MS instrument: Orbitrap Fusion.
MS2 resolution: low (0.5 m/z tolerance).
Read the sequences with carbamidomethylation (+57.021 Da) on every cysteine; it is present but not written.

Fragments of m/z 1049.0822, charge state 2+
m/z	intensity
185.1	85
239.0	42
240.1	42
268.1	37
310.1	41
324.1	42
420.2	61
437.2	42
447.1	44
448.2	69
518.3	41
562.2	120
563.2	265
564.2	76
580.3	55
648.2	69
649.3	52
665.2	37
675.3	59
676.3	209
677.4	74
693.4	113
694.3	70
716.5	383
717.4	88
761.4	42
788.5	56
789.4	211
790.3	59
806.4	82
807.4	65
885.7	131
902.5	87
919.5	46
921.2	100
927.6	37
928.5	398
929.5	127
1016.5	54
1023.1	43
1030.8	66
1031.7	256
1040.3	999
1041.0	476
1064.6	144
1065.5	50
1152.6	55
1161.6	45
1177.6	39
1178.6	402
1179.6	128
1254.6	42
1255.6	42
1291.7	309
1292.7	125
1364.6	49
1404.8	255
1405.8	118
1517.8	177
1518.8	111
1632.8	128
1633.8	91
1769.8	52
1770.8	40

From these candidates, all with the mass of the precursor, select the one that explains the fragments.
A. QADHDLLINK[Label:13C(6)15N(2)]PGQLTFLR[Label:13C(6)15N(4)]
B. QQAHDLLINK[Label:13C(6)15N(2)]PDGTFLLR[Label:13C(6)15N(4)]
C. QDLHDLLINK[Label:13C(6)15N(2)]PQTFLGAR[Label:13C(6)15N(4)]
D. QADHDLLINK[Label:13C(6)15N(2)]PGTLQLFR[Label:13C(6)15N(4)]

Final answer: B, QQAHDLLINK[Label:13C(6)15N(2)]PDGTFLLR[Label:13C(6)15N(4)]. How many b and y ions match? 1 for A, 16 for B, 5 for C and 1 for D.

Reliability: 99%
Fragment assignments: y1 at 185.1 | b2-H2O at 239.0 | b3-H2O at 310.1 | a4 at 437.2 | b4-H2O at 447.1 | b4-NH3 at 448.2 | b5-H2O at 562.2 | b5-NH3 at 563.2 | b5-NH3 13C at 564.2 | b5 at 580.3 | a6 at 665.2 | b6-H2O at 675.3 | b6-NH3 at 676.3 | b6-NH3 13C at 677.4 | b6 at 693.4 | y6 at 716.5 | y6 13C at 717.4 | b7-H2O at 788.5 | b7-NH3 at 789.4 | b7-NH3 13C at 790.3 | b7 at 806.4 | y15^2 at 885.7 | b8-NH3 at 902.5 | b8 at 919.5 | y16^2 at 921.2 | y8 at 928.5 | y8 13C at 929.5 | b9-NH3 at 1016.5 | p-H2O^2 at 1040.3 | p-NH3^2 at 1041.0 | y9 at 1064.6 | y9 13C at 1065.5 | b10-NH3 at 1152.6 | y10-NH3 at 1161.6 | y10 at 1178.6 | y10 13C at 1179.6 | y11 at 1291.7 | y11 13C at 1292.7 | b12-NH3 at 1364.6 | y12 at 1404.8 | y12 13C at 1405.8 | y13 at 1517.8 | y13 13C at 1518.8 | y14 at 1632.8 | y14 13C at 1633.8 | y15 at 1769.8 | y15 13C at 1770.8